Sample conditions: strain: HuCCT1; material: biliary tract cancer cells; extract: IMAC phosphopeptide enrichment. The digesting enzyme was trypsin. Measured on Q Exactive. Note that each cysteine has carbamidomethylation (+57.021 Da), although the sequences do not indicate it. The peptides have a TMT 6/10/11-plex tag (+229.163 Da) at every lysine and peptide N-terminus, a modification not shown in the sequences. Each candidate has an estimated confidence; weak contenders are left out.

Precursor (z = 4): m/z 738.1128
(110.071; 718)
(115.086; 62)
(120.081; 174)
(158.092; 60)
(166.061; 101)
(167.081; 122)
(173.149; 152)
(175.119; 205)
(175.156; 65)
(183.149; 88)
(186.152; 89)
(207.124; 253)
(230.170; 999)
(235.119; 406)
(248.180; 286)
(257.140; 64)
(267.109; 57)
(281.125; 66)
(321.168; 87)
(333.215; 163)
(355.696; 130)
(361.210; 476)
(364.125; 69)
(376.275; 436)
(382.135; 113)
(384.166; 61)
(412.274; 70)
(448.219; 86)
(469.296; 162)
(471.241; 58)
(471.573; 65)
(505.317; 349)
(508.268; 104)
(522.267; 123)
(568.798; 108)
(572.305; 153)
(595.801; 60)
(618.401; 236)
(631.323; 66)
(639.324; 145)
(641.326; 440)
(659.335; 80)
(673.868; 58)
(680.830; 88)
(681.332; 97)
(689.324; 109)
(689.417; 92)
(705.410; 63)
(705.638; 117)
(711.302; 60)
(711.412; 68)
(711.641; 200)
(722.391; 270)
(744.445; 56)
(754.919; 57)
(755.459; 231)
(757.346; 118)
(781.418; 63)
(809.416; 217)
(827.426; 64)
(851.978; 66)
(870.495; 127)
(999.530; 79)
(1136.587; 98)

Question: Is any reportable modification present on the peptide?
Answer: Yes - phosphorylation on S4 and oxidation on M11.

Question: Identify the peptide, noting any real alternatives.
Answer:
  MPNS[+79.9663]PAPHFAM[+15.9949]PPIHEDHLEK [confident]

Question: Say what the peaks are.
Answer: 110.071: imm. H, 120.081: imm. F, 207.124: internal PH-CO, 230.170: whole tag, 235.119: internal PH, 267.109: internal HE, 333.215: a1, 361.210: b1, 364.125: internal HED-H2O, 376.275: y1, 382.135: internal HED, 505.317: y2, 522.267: b8-H3PO4 2+, 568.798: y7 2+, 572.305: b3, 595.801: b9-H3PO4 2+, 618.401: y3, 631.323: b10-H3PO4 2+, 641.326: b4-H3PO4, 673.868: y9 2+, 689.324: internal PPIHED, 722.391: y10 2+, 755.459: y4, 809.416: b6-H3PO4, 999.530: y6, 1136.587: y7

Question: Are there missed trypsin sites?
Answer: No missed cleavages.

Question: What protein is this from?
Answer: Beta/gamma crystallin domain-containing protein 1 (CRYBG1, Q9Y4K1), residues 1130 to 1150.